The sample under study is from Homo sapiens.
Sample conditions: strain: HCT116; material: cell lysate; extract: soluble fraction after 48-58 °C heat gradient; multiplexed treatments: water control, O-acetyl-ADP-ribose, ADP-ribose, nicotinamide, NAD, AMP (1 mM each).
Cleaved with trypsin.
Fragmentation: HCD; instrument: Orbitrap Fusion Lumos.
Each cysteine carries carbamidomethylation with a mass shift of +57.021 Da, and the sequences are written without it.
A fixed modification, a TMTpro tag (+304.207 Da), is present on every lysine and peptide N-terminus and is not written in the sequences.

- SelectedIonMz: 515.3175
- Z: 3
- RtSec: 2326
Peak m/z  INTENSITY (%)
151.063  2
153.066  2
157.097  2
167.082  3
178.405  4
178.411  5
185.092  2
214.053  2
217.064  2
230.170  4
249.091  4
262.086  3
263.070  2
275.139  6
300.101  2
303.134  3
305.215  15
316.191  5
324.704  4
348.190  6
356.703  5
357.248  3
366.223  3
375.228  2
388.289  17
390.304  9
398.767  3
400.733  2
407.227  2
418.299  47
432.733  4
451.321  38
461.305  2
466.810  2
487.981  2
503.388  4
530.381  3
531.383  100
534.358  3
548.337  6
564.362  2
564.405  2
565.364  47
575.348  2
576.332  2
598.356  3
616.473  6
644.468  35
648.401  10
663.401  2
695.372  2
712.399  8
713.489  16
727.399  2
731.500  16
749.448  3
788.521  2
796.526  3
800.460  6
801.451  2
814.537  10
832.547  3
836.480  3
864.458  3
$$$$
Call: ILISTM[+15.9949]NK
Confidence in the match: 99%
Mods: oxidation on M6
Theoretical neutral mass: 1542.9300 Da
Precursor error: +0.4 ppm
Matched intensity: 77%
Protein: Dynactin subunit 1 (DCTN1, Q14203)
Protein's organism: Homo sapiens
Neutral mass: 1542.931 Da
Specificity: one end was not made by the enzyme
Order not shown by the fragments: none
Peak annotations:
- y1, 451.32
- y2, 565.36
- y3, 712.40
- y3++, 356.70
- y4++, 407.23
- b1, 418.30
- b2, 531.38
- b3, 644.47
- b4, 731.50
- b5, 832.55
- y2-NH3, 548.34
- y3-CH4SO, 648.40
- y3-NH3, 695.37
- y3-CH4SO++, 324.70
- y3-NH3++, 348.19
- y4-CH4SO, 749.45
- y4-CH4SO++, 375.23
- y5-CH4SO, 836.48
- b4-H2O, 713.49
- b5-H2O, 814.54
- a1, 390.30
- a2, 503.39
- a3, 616.47
- internal TM[+15.9949], 249.09
- internal M[+15.9949]N, 262.09
- intact tag, 305.22